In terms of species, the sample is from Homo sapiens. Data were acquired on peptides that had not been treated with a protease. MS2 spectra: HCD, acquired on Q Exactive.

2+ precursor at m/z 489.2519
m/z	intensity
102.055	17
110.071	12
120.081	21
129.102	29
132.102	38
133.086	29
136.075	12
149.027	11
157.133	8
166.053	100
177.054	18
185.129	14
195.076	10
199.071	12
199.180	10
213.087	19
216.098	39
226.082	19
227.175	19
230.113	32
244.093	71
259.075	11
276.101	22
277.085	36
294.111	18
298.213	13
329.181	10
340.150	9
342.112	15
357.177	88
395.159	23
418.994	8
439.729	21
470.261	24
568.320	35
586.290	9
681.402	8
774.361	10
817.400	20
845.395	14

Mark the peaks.
- y1 +M[Oxidation], 166.053
- y2 +Q, 294.111
- y3 +T, 395.159
- b2 +NE, 244.093
- b3 +L, 357.177
- b4 +L, 470.261
- y2-CH4SO, 230.113
- y2-H2O, 276.101
- y2-NH3, 277.085
- b2-H2O, 226.082
- b3-NH3, 340.150
- a2, 216.098
- a3, 329.181
- internal LL-CO, 199.180
- internal LL, 227.175
- imm(E), 102.055

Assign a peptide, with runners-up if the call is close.
NELLLTQM[Oxidation]
Confidence: very high, 99%